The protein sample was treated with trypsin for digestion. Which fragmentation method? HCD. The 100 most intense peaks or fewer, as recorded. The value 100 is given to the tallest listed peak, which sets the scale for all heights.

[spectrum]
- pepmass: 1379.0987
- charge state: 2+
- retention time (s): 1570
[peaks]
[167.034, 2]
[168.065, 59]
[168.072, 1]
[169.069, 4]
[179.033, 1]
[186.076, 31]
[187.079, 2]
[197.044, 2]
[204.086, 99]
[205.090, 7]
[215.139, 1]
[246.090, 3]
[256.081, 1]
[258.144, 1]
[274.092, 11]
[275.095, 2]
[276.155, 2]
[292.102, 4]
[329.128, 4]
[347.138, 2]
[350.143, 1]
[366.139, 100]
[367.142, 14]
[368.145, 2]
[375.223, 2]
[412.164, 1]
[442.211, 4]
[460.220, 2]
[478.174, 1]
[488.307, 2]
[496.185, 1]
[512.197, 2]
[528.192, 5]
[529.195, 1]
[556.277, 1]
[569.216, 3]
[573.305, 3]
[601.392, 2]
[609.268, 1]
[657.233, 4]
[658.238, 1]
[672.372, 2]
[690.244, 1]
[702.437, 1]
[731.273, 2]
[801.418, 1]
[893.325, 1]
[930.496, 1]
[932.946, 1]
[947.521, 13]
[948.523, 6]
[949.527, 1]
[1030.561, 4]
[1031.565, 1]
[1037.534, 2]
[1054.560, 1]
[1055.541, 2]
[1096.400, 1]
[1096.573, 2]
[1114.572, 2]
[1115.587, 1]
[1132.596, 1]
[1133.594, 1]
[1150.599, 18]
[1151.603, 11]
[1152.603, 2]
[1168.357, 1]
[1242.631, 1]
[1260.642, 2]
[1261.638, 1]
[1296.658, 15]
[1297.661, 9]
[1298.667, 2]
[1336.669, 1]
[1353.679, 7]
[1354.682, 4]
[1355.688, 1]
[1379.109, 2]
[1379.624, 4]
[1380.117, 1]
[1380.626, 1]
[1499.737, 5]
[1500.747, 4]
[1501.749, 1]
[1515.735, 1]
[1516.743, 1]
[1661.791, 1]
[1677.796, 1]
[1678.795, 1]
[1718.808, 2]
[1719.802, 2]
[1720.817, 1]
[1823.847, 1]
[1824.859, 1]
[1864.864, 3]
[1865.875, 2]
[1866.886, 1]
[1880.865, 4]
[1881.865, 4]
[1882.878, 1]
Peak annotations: HexNAc-2H2O (168.065) | HexNAc-2H2O isotope (169.069) | HexNAc-H2O (186.076) | HexNAc-H2O isotope (187.079) | HexNAc (204.086) | HexNAc isotope (205.090) | int TL (215.139) | b2+ (246.090) | y2-H2O+ (258.144) | y2+ (276.155) | b3-H2O+ (329.128) | b3+ (347.138) | HexHexNAc (366.139) | HexHexNAc isotope (367.142) | HexHexNAc 2nd isotope (368.145) | y3+ (375.223) | b4-H2O+ (442.211) | b4+ (460.220) | y4+ (488.307) | HexHexNAcFuc (512.197) | Hex2HexNAc (528.192) | Hex2HexNAc isotope (529.195) | b5+ (573.305) | y5+ (601.392) | b6+ (672.372) | y6+ (702.437) | b7+ (801.418) | Y0+ (947.521) | Y0+ isotope (948.523) | Y0+ 2nd isotope (949.527) | Y1+ (1150.599) | Y1+ isotope (1151.603) | Y1+ 2nd isotope (1152.603) | Y1+Fuc+ (1296.658) | Y1+Fuc+ isotope (1297.661) | Y1+Fuc+ 2nd isotope (1298.667) | Y2+ (1353.679) | Y2+ isotope (1354.682) | Y2+ 2nd isotope (1355.688) | Y2+Fuc+ (1499.737) | Y2+Fuc+ isotope (1500.747) | Y2+Fuc+ 2nd isotope (1501.749) | Y3+ (1515.735) | Y3+ isotope (1516.743)
Peptide candidates:
1. NMTLLVEK plus an N-glycan near 1810 Da; its composition is open: 90%